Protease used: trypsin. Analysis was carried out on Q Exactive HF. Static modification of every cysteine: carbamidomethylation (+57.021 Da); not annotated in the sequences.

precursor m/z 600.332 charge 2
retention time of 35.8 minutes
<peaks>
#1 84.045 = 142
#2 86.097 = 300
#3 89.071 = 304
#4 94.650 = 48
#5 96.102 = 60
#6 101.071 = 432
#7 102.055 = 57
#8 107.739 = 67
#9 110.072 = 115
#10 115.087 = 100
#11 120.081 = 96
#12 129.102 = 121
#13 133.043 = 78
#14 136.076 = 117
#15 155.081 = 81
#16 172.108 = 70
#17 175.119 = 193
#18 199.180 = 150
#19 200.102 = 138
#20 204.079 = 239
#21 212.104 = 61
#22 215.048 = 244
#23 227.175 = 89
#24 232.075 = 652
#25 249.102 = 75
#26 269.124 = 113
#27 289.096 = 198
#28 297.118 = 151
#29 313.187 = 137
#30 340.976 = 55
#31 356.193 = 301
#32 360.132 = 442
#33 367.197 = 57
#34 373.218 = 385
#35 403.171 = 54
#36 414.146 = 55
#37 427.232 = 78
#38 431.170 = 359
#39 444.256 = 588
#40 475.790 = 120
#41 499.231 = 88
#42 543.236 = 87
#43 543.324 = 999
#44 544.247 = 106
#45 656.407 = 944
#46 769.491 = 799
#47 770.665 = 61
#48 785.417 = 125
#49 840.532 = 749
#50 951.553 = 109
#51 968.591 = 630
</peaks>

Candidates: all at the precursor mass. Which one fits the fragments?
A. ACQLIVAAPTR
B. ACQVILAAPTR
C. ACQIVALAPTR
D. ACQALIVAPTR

D fits best. Matched b and y fragment ions: 7 for A, 7 for B, 7 for C and 11 for D.

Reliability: 99%
Identified fragments:
84.045: imm. Q-NH3
86.097: imm. L/I
101.071: imm. Q
133.043: imm. C(cam)
172.108: QA-CO internal
175.119: y1
199.180: LI-CO internal
200.102: QA internal
204.079: a2
227.175: LI internal
232.075: b2
289.096: CQ internal
313.187: QAL internal
356.193: y3-NH3
360.132: b3
373.218: y3
414.146: b4-NH3
427.232: y4-NH3
431.170: b4
444.256: y4
475.790: y9-H2O^2
543.324: y5
656.407: y6
769.491: y7
840.532: y8
951.553: y9-NH3
968.591: y9